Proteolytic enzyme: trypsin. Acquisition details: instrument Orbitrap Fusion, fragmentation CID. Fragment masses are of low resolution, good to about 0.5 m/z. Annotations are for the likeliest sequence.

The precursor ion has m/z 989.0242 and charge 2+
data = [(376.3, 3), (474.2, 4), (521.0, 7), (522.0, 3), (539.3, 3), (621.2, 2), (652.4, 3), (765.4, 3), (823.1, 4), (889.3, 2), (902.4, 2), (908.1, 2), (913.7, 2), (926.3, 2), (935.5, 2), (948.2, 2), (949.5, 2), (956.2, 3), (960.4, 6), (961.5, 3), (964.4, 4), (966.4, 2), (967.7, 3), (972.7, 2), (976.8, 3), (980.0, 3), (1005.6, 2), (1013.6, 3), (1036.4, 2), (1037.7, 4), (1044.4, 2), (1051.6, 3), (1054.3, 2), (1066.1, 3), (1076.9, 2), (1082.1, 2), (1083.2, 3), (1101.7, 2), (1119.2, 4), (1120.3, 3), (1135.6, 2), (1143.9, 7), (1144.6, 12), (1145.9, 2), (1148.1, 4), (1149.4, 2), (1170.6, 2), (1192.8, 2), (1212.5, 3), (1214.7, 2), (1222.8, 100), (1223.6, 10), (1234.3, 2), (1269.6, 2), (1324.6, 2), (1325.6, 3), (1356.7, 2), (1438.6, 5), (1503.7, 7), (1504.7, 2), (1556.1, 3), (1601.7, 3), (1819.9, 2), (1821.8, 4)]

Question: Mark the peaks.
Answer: [(376.3, "y1 +K[+229.1629]"), (539.3, "y2 +Y"), (652.4, "y3 +L"), (765.4, "y4 +L"), (1051.6, "y7 +SAQ"), (1269.6, "y9 +SM"), (1356.7, "y10 +S"), (1503.7, "y11 +F"), (474.2, "b2 +[+229.1629]-ED"), (621.2, "b3 +F"), (926.3, "b6 +SSM"), (1212.5, "b9 +SAQ"), (1325.6, "b10 +L"), (1438.6, "b11 +L"), (1601.7, "b12 +Y"), (980.0, "p-H2O^2"), (1504.7, "y11 isotope")]

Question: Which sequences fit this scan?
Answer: [+229.1629]-EDFSSMSAQLLYK[+229.1629], very high, 99%

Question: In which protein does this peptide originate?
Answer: Rabankyrin-5 (ANKFY1, Q9P2R3), residues 200 to 212.

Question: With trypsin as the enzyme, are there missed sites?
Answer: Missed sites: 0.

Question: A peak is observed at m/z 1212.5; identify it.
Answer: The identity of the m/z 1212.5 peak is b9: the first 9 residues (EDFSSMSAQ), charge 1+.

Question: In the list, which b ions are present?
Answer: b2, b3, b6, b9, b10, b11 and b12.